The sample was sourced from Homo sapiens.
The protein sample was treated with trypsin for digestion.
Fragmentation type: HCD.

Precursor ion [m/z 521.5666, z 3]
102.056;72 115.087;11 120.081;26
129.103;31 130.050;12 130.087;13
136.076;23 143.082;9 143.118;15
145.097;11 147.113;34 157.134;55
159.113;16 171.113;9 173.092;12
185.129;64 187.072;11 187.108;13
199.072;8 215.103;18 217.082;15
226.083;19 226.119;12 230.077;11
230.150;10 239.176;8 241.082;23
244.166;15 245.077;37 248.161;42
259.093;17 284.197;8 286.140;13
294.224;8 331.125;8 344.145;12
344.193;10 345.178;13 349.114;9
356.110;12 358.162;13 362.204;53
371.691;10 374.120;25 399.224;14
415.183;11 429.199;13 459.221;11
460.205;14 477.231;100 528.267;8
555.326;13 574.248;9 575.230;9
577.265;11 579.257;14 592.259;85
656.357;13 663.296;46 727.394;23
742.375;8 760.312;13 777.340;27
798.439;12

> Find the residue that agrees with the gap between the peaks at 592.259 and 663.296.
Observed 71.037, residue mass 71.037, matched to alanine (A).

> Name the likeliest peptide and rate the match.
LAVDEEENADN[+0.9840]NTK
Confidence: probable
Next best: LAVDEEENADNN[+0.9840]TK (unlikely)
Localization is not certain.

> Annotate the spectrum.
102.056 (E immonium), 129.103 (y1-H2O), 130.087 (y1-NH3), 143.118 (AV-CO internal), 147.113 (y1), 157.134 (a2), 171.113 (AV internal), 173.092 (y3-NH3^2+), 185.129 (b2), 187.072 (AD internal), 187.108 (VD-CO internal), 215.103 (VD internal), 217.082 (DE-CO internal), 230.077 (N[+0.9840]N internal), 230.150 (y2-H2O), 241.082 (EE-H2O internal), 245.077 (DE internal), 248.161 (y2), 259.093 (EE internal), 284.197 (b3), 286.140 (AVD internal), 331.125 (N[+0.9840]NT internal), 344.145 (VDE internal), 344.193 (y3-H2O), 345.178 (y3-NH3), 356.110 (DEE-H2O internal), 362.204 (y3), 374.120 (DEE internal), 399.224 (b4), 415.183 (AVDE internal), 459.221 (y4-H2O), 460.205 (y4-NH3), 477.231 (y4), 528.267 (b5), 574.248 (y5-H2O), 575.230 (y5-NH3), 592.259 (y5), 663.296 (y6), 760.312 (y7-NH3), 777.340 (y7)